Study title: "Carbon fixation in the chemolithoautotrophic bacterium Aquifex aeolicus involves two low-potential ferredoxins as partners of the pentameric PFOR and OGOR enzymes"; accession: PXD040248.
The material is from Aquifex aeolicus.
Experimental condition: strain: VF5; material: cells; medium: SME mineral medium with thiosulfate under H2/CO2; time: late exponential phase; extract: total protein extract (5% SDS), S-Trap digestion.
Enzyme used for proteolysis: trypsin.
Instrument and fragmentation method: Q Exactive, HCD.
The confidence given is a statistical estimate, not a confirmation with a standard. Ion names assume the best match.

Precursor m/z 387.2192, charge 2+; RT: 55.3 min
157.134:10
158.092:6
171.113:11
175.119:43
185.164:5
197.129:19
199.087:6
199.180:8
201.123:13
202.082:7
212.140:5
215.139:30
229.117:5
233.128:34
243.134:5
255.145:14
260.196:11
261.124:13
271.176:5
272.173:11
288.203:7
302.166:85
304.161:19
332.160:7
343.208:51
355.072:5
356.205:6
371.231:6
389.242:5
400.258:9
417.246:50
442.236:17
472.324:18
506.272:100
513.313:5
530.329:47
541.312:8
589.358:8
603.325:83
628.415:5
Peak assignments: 175.119 is y1 +R; 272.173 is y2 +P; 343.208 is y3 +A; 506.272 is y4 +Y; 603.325 is y5 +P; 302.166 is y5²⁺; 171.113 is b2 +GI; 158.092 is y1-NH3; 255.145 is y2-NH3; 233.128 is int(PY-CO); 261.124 is int(PY); 332.160 is int(PYA)
Ranked matches:
* GIPYAPR [99%]
Mods: none
Formula: C36H56N10O9
Precursor error: +0.9 ppm
Intensity explained: 57%
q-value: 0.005
Organism: Aquifex aeolicus
Observed mass: 772.424 Da
Order not shown by the fragments: G1-I2